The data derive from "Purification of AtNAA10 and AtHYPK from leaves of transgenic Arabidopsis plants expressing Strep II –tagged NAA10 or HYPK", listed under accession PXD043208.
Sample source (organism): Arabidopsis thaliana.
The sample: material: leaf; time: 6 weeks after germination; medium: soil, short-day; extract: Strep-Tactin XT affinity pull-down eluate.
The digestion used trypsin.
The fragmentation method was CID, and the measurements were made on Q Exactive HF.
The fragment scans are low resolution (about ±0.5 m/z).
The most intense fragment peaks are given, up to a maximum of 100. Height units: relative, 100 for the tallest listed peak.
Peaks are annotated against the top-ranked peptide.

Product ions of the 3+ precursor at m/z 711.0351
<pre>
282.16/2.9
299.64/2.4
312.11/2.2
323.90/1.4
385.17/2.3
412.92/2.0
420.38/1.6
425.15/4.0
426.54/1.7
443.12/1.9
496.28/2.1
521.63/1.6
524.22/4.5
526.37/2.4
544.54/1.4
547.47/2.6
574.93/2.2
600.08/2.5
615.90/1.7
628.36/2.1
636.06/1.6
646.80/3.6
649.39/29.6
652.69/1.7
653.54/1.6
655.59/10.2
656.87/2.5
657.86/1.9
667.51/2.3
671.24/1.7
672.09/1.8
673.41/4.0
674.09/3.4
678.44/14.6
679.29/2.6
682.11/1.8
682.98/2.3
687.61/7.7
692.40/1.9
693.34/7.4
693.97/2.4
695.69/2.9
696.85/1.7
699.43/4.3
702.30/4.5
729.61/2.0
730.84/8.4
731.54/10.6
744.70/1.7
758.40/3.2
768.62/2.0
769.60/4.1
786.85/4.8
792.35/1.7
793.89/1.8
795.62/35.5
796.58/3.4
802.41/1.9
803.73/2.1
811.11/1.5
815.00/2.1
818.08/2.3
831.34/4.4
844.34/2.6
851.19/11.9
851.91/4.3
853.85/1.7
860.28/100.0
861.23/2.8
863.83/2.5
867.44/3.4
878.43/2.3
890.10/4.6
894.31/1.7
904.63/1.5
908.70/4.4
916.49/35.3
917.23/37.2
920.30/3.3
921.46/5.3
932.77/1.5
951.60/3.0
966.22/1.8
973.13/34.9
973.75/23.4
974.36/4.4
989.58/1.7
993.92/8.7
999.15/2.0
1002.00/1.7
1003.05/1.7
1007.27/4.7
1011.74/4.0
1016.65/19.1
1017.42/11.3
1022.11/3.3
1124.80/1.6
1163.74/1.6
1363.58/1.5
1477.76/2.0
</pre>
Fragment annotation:
526.37,y4
655.59,y5 +E
768.62,y6 +L
687.61,y12(2+)
730.84,y13(2+) +S
795.62,y14(2+) +E
860.28,y15(2+) +E
916.49,y16(2+) +L
973.13,y17(2+) +L
649.39,y17(3+)
1016.65,y18(2+) +S
758.40,b7
646.80,b12(2+)
851.19,y15-H2O(2+)
282.16,b3-H2O
524.22,b5-H2O
678.44,y12-H2O(2+) or y18(3+)
Rank 1: VSLLEESGSFDKALEELHK, probability 99%
Elemental formula: C94H151N23O33
Calculated mass: 2130.0845 Da
Explained intensity: 53%
Cleavages seen: 11 of 18
Neutral mass: 2130.083 Da
Order not fixed by the main ion series: G8-K12, E16-K19